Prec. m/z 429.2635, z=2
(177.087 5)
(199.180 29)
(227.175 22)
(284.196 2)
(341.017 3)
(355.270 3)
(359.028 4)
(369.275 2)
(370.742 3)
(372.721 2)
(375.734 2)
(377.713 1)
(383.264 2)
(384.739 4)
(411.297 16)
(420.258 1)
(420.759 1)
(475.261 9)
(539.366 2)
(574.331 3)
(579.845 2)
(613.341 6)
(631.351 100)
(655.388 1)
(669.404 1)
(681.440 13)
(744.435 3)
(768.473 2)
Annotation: 177.087 (y2); 574.331 (y6); 631.351 (y7); 744.435 (y8); 372.721 (y8^2+); 227.175 (b2); 284.196 (b3); 681.440 (b7); 768.473 (b8); 384.739 (b8^2+); 613.341 (y7-H2O); 375.734 (b8-H2O^2+); 199.180 (a2); 420.258 (p-H2O^2+)
Candidate: LLGGLRASA 95%
Modified residues: none; Calculated monoisotopic mass: 856.5131 Da; Matched intensity: 79%; Bonds covered: 5 of 8; Source protein: Leishmanolysin-like peptidase (LMLN, Q96KR4); Organism: Homo sapiens

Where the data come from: The sample originates from Homo sapiens. Protease digestion: not performed. Fragment spectra were generated by CID and measured on Orbitrap Fusion Lumos.